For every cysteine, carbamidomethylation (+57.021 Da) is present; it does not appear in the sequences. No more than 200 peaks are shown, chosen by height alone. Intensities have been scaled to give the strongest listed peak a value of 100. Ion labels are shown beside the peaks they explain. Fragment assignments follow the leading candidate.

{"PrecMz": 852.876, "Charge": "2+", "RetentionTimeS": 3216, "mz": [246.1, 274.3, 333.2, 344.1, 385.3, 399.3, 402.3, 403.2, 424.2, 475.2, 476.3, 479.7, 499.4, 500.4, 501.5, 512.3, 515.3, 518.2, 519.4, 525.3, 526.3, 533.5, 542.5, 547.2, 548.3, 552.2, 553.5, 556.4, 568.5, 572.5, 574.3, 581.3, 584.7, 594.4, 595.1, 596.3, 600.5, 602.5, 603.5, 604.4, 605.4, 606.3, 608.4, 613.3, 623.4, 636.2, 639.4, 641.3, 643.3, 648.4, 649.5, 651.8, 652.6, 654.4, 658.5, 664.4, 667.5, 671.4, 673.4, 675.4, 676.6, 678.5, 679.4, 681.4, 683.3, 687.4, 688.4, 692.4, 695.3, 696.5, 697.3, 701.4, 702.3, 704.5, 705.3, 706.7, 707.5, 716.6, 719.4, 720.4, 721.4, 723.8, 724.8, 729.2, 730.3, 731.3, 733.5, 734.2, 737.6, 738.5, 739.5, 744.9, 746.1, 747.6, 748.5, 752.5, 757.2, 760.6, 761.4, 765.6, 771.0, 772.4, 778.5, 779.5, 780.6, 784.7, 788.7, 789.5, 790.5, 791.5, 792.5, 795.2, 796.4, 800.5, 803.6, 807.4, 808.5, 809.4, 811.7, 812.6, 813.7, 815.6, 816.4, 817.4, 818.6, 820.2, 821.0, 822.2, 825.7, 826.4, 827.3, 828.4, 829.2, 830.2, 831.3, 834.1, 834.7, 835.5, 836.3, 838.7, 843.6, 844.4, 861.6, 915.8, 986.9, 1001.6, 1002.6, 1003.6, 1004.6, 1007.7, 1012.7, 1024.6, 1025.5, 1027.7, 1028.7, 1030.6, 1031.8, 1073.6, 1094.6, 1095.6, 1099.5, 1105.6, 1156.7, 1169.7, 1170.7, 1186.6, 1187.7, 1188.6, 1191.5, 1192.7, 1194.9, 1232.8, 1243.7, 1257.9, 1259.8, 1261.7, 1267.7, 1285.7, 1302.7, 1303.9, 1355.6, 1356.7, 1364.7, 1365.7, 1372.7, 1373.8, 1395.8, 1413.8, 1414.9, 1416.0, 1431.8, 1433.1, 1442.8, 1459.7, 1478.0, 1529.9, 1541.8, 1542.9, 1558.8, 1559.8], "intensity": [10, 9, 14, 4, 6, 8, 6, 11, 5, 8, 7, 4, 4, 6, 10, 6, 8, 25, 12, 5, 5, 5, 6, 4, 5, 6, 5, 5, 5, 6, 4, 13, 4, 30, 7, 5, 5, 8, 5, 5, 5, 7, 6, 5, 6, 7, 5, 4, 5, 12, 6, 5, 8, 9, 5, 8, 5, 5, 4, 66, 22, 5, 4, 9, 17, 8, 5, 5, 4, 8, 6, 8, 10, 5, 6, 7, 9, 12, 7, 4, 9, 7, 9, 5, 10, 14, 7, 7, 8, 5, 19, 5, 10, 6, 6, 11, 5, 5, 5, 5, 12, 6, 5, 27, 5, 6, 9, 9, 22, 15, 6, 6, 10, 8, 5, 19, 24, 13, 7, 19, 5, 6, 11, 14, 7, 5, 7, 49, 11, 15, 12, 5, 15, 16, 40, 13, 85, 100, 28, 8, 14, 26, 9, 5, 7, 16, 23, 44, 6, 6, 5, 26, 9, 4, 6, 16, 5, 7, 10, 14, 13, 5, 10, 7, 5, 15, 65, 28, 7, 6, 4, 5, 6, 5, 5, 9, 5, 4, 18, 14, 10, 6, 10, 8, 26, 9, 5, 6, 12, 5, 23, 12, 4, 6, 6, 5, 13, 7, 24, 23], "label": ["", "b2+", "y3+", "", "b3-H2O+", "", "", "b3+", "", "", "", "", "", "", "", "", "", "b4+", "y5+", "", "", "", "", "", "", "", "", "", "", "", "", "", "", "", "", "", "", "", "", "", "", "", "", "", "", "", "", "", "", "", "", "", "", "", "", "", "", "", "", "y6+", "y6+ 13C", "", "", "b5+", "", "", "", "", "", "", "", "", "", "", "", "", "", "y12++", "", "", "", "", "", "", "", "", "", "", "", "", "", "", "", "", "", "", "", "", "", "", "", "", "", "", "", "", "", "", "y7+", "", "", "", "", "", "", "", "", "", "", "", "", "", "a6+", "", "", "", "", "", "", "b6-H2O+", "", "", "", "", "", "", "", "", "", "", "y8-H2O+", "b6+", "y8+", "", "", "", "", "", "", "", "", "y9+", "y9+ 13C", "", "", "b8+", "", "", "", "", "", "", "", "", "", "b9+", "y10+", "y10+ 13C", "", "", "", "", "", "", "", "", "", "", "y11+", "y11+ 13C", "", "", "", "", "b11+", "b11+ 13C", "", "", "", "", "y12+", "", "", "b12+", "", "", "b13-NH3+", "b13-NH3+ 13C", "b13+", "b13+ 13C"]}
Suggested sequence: CIEDYYADRGESVK
Reliability: 99%
PTMs: only the fixed ones; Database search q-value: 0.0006; Neutral mass: 1703.737 Da

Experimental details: This one is from Myxococcus xanthus DK 1622. Proteomics of Myxococcus xanthus colony boundaries formed between wild-type DK1622 and the incompatible immunity mutant ΔMXAN_0049 on agar plates. Cells from the boundary zone are compared with cells from non-boundary interaction zones (DK1622 against DK1622 and ΔMXAN_0049 against ΔMXAN_0049), with three biological replicates each. Sample details: strain: DK1622; material: colony cells from interaction zone; medium: CTT agar (1.5%); pairing: wild type with wild type (non-boundary); genotype: wild type. Digestion of the proteins employed trypsin. Acquisition: CID on LTQ Orbitrap Velos. Fragment tolerance: 0.5 m/z.